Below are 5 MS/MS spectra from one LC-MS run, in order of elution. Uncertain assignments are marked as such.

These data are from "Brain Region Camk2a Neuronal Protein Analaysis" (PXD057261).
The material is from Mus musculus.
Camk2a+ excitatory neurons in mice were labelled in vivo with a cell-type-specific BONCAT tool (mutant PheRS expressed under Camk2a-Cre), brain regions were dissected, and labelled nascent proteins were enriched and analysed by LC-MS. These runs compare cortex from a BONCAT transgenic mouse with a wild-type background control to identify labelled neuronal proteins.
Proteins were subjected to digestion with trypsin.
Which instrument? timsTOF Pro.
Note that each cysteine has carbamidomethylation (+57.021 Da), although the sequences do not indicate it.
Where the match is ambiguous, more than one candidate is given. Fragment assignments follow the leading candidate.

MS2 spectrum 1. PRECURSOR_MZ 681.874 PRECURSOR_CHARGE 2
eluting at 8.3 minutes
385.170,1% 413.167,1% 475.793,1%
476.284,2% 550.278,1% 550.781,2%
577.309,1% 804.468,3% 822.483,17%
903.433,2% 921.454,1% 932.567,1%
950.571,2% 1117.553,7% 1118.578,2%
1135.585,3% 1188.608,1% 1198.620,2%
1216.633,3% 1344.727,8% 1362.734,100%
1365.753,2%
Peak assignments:
822.483	y8
950.571	y9
475.793	y9^2
413.167	b4
903.433	b9
1216.633	b12
804.468	y8-H2O
932.567	y9-H2O
550.278	b11-H2O^2
1198.620	b12-H2O
385.170	a4
1362.734	p
577.309	internal-PGAHLT
Candidate: (-18.01)-EDSVKPGAHLTVK
Assignment confidence: long shot

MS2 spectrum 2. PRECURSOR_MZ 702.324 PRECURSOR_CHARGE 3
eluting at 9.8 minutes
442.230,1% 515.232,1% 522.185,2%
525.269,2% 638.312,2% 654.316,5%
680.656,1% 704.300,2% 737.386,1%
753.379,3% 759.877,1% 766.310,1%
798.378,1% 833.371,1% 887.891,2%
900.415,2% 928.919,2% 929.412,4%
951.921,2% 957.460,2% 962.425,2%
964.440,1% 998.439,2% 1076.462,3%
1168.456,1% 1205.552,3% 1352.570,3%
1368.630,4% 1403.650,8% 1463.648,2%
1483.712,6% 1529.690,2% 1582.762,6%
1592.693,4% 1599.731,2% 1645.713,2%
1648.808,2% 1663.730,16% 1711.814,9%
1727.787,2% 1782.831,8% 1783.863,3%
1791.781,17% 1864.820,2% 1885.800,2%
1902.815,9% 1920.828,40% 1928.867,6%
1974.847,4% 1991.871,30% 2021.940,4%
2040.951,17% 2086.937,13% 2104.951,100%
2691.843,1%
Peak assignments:
525.269	y4
654.316	y5
753.379	y6
900.415	y7
515.232	y8^2
1463.648	y11
1592.693	y12
1663.730	y13
1791.781	y14
1920.828	y15
1991.871	y16
442.230	b4
1205.552	b10
1352.570	b11
1599.731	y13-CH4SO
1645.713	y13-H2O
1727.787	y14-CH4SO
887.891	y14-NH3^2
1902.815	y15-H2O
951.921	y15-H2O^2
1974.847	y16-NH3
2104.951	p
Candidate: LAEQAERYDEM(+15.99)VESM(+31.99)KK
Assignment confidence: very likely
Modified residues: oxidation on M11 and dioxidation on M15
Cleavages seen: 11 of 16
Protein: 14-3-3 protein epsilon (Ywhae, P62259)
Taxon: Mus musculus

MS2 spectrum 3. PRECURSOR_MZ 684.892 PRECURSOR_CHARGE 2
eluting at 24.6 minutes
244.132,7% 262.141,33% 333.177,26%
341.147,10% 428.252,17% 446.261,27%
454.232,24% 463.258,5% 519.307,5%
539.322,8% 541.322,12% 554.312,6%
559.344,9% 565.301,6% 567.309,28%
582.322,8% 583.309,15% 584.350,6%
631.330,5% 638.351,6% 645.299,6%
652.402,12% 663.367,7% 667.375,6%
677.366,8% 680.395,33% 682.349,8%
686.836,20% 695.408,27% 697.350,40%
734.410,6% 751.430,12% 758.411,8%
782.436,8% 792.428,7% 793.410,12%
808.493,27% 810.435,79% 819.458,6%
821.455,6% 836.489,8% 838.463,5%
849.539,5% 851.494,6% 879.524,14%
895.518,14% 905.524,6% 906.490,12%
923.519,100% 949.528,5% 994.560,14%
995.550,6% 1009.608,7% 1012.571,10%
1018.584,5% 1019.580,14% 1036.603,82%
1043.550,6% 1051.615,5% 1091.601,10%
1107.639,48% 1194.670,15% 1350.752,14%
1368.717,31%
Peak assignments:
262.141	y2
333.177	y3
446.261	y4
559.344	y5
1012.571	y9
583.309	b5
697.350	b6
810.435	b7
923.519	b8
1036.603	b9
1107.639	b10
1194.670	b11
244.132	y2-H2O
428.252	y4-H2O
994.560	y9-H2O
565.301	b5-H2O
792.428	b7-H2O
793.410	b7-NH3
906.490	b8-NH3
1018.584	b9-H2O
1019.580	b9-NH3
782.436	a7
895.518	a8
341.147	internal-PEN
454.232	internal-PENL
567.309	internal-PENLL
680.395	internal-PENLLL
Candidate: DLKPENLLLASK(+27.99)
Assignment confidence: very likely
Modified residues: formylation on K12
Cleavages seen: 8 of 11

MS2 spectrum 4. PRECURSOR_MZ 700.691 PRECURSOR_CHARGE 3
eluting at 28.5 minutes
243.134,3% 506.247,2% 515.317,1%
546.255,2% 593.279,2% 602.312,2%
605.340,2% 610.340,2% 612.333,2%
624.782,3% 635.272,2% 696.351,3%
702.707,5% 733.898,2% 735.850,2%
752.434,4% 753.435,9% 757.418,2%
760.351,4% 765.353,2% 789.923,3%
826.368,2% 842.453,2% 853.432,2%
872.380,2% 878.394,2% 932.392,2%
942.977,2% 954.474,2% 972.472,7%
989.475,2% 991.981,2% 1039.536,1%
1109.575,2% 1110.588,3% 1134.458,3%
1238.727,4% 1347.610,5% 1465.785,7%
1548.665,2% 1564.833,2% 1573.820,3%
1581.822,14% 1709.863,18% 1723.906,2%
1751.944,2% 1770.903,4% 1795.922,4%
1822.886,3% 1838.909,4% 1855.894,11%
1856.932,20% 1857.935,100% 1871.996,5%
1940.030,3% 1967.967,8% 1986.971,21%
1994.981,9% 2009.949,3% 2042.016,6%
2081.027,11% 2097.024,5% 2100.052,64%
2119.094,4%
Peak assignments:
506.247	y4
593.279	y5
853.432	y7
1465.785	y13
1709.863	y15
1856.932	y16
243.134	b2
1838.909	y16-H2O
1967.967	y17-H2O
972.472	b9-H2O
1857.935	y16 M+1
Candidate: LEFEDGSVLKQFLSETEK at M+1
Assignment confidence: very likely
Modified residues: none
Cleavages seen: 6 of 17
Protein: Ubiquitin carboxyl-terminal hydrolase isozyme L1 (Uchl1, Q9R0P9)
Taxon: Mus musculus

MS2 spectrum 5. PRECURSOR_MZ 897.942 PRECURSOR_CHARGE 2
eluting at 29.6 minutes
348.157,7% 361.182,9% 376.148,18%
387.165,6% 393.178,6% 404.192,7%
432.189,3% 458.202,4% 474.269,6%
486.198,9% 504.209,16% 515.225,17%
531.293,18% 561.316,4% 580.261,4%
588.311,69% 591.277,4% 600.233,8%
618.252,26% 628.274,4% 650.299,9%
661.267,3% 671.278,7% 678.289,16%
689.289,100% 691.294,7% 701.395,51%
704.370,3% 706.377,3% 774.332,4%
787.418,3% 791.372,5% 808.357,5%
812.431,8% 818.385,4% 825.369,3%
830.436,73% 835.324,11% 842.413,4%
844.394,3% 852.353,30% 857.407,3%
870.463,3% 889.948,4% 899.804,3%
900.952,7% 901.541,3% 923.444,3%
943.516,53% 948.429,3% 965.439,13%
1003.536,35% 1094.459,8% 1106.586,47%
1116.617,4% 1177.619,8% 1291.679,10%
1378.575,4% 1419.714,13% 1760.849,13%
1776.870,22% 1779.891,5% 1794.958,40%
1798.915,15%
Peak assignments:
361.182	y3
474.269	y4
531.293	y5
588.311	y6
701.395	y7
830.436	y8
943.516	y9
1106.586	y10
1177.619	y11
1291.679	y12
1419.714	y13
376.148	b3
504.209	b4
618.252	b5
689.289	b6
852.353	b7
965.439	b8
812.431	y8-H2O
486.198	b4-H2O
600.233	b5-H2O
671.278	b6-H2O
835.324	b7-NH3
348.157	a3
Candidate: (+27.99)-EAFQNAYLELGGLGER
Assignment confidence: very likely
Modified residues: formylation on the N-terminus
Cleavages seen: 11 of 15
Protein: Sodium/potassium-transporting ATPase subunit alpha-3 (Atp1a3, Q6PIC6)
Taxon: Mus musculus